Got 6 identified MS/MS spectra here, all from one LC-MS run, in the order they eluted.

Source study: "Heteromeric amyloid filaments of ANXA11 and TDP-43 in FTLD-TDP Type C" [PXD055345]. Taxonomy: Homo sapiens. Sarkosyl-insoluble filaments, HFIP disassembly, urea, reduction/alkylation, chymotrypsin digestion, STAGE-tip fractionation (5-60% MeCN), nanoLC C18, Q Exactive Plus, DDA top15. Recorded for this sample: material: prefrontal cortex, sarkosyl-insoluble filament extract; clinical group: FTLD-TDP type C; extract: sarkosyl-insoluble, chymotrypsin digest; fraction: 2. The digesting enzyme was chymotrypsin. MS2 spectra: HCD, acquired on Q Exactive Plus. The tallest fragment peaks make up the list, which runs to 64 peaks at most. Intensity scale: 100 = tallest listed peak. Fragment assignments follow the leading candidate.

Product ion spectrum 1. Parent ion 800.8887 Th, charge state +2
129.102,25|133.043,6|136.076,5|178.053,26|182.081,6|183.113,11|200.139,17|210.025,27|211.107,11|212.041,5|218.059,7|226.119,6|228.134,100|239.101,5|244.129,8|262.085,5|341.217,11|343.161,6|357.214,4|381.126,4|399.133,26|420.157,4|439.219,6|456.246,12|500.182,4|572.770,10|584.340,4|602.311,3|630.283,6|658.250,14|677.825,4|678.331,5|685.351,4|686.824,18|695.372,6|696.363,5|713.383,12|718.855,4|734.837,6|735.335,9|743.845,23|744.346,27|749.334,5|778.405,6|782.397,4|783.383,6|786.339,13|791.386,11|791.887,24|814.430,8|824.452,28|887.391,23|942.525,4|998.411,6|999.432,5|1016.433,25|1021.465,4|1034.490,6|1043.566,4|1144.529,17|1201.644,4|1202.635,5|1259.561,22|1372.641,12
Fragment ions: {"immonium C(cam)": 133.043, "immonium Y": 136.076, "y1": 182.081, "a2": 200.139, "b2-NH3": 211.107, "internal C[+57.0215]G": 218.059, "b2": 228.134, "y2": 239.101, "internal DK": 244.129, "internal TC[+57.0215]": 262.085, "b3": 341.217, "internal NLD": 343.161, "internal LDK": 357.214, "y3-H2O": 381.126, "y3": 399.133, "internal TGTC[+57.0215]": 420.157, "b4-NH3": 439.219, "b4": 456.246, "y4": 500.182, "y10^2": 572.770, "b5": 584.340, "y11^2": 630.283, "y6": 658.250, "y12-H2O^2": 677.825, "y12-H2O^2 M+1": 678.331, "y12^2": 686.824, "b6-H2O": 695.372, "b6-NH3": 696.363, "b6": 713.383, "y13-H2O^2": 734.837, "y13-NH3^2": 735.335, "y13^2": 743.845, "y13^2 M+1": 744.346, "y7": 786.339, "precursor-H2O^2": 791.386, "precursor-H2O^2 M+1": 791.887, "b7": 814.430, "y8": 887.391, "b8": 942.525, "y9": 1016.433, "b9": 1043.566, "y10": 1144.529, "b11": 1201.644, "y11": 1259.561, "y12": 1372.641}
Putative IDs:
* INLDKETKTGTC[+57.0215]GY at M+1 (99%)
Matched intensity: 75%; Residues whose order the peaks leave open: none

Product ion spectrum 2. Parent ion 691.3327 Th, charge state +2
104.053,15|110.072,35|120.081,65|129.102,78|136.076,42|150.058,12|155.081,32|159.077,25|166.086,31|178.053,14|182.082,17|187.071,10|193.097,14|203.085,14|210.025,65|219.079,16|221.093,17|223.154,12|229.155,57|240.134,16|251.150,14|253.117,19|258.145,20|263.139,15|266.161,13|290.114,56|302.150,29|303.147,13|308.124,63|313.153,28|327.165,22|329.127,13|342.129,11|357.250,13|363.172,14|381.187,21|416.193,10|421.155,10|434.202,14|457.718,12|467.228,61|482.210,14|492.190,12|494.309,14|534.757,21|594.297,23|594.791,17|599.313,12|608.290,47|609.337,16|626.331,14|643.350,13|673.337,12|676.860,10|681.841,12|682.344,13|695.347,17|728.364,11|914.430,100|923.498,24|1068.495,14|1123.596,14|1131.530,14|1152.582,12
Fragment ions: {"immonium F": 120.081, "a2": 159.077, "y1": 166.086, "b2": 187.071, "internal PGF": 302.150, "y2": 313.153, "b8^2": 457.718, "y4": 467.228, "b10^2": 534.757, "b11^2": 608.290, "b6": 728.364, "b8": 914.430, "b10": 1068.495}
Putative IDs:
* GEEKRQADPGFF at M+1 (90%)
Matched intensity: 30%; Residues whose order the peaks leave open: G1-E2, E3-Q6, A7-D8, P9-G10

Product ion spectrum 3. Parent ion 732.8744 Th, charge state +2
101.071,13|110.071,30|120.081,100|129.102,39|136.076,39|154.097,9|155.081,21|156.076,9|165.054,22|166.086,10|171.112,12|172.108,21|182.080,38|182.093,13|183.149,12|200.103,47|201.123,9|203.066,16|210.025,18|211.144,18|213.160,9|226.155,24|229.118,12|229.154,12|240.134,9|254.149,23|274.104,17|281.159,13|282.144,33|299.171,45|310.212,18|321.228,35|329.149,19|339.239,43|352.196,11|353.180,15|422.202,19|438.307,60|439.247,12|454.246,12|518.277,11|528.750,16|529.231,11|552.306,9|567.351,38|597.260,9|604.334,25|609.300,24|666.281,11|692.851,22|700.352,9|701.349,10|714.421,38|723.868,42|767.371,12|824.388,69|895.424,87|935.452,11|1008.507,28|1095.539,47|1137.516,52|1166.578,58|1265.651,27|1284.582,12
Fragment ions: {"a1": 101.071, "immonium Y": 136.076, "internal AV": 171.112, "a2": 172.108, "y1": 182.080, "b2-H2O": 182.093, "b2": 200.103, "internal SI": 201.123, "b3-H2O": 281.159, "b3-NH3": 282.144, "b3": 299.171, "b4-H2O": 352.196, "b4-NH3": 353.180, "b6-H2O": 552.306, "y5": 597.260, "precursor-H2O^2": 723.868, "y7": 767.371, "y8": 824.388, "y9": 895.424, "y10": 1008.507, "y11": 1095.539, "y12": 1166.578, "y13": 1265.651}
Putative IDs:
* QAVASIAGGIRN[+0.9840]GSY (95%)
Matched intensity: 43%; Residues whose order the peaks leave open: Q1-A2, G9-I10, R11-S14

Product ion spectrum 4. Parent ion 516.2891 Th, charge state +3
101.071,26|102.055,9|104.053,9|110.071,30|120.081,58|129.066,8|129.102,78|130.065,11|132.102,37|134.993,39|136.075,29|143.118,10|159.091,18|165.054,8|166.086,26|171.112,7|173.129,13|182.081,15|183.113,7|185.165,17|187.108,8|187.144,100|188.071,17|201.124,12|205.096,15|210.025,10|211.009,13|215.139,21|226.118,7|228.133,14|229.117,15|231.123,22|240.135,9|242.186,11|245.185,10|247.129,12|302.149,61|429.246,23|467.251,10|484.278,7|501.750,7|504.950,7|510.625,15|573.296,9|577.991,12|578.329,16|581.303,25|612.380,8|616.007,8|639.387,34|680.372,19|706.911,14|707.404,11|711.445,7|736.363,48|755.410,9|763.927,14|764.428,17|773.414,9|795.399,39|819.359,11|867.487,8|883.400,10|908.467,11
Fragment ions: {"immonium Y": 136.075, "y1": 182.081, "b5": 429.246, "y5": 581.303, "b7": 639.387, "y6": 680.372, "y7": 795.399, "b9": 867.487}
Putative IDs:
* KTGAAPIIDVVRSGY (90%)
Matched intensity: 16%; Cleavage: one end was not made by the enzyme; Residues whose order the peaks leave open: K1-A5, P6-I7, V11-G14

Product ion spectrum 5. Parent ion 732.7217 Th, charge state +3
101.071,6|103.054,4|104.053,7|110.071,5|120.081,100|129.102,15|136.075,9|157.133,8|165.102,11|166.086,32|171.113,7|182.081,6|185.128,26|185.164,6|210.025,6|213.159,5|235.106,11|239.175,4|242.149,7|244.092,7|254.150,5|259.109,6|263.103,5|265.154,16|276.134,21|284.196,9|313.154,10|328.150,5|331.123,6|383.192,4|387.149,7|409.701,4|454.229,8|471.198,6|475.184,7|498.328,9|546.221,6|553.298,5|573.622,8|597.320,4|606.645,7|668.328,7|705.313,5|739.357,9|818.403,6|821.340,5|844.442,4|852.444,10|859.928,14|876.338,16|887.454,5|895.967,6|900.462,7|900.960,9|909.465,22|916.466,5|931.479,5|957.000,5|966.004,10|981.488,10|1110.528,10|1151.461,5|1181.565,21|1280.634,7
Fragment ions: {"immonium Q": 101.071, "immonium M": 104.053, "immonium H": 110.071, "immonium F": 120.081, "y1": 166.086, "y2": 265.154, "internal PSSD": 387.149, "b7^2": 409.701, "b4": 471.198, "y11^2": 597.320, "b6": 705.313, "b7": 818.403, "b16^2": 859.928, "b17-H2O^2": 900.462, "b17-H2O^2 M+1": 900.960, "b17^2": 909.465, "b8": 931.479, "b18-H2O^2": 957.000, "b18^2": 966.004}
Putative IDs:
* MPQNPHIIATKTPSSDVLVF at M+1 (90%)
Matched intensity: 42%; Residues whose order the peaks leave open: M1-N4, P5-H6, T10-D16

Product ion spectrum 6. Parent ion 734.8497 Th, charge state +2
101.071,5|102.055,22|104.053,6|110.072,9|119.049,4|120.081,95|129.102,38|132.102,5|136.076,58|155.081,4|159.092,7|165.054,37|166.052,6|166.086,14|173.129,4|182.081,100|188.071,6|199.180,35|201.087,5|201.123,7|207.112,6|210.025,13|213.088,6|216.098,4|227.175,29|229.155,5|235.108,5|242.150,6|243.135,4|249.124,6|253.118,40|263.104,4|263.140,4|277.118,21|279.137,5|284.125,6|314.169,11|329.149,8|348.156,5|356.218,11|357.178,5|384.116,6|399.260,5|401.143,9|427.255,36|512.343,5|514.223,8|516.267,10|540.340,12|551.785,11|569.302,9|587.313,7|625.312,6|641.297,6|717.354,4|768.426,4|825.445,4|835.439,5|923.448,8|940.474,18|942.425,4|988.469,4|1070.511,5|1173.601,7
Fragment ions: {"immonium E": 102.055, "immonium F": 120.081, "immonium Y": 136.076, "y1": 182.081, "a2": 199.180, "internal EA": 201.087, "b2": 227.175, "y2-H2O": 235.108, "internal IE": 243.135, "internal FE-CO": 249.124, "y2": 253.118, "internal DF": 263.104, "internal FE": 277.118, "internal IEA": 314.169, "internal FEA": 348.156, "b3": 356.218, "a4": 399.260, "internal NNGD": 401.143, "b4": 427.255, "a5": 512.343, "b5": 540.340, "b7": 768.426, "b8": 825.445, "b9-NH3": 923.448, "b9": 940.474, "b10-NH3": 1070.511}
Putative IDs:
* LIEAINNGDFEAY (99%)
Matched intensity: 64%; Cleavage: one end was not made by the enzyme; Residues whose order the peaks leave open: F10-E11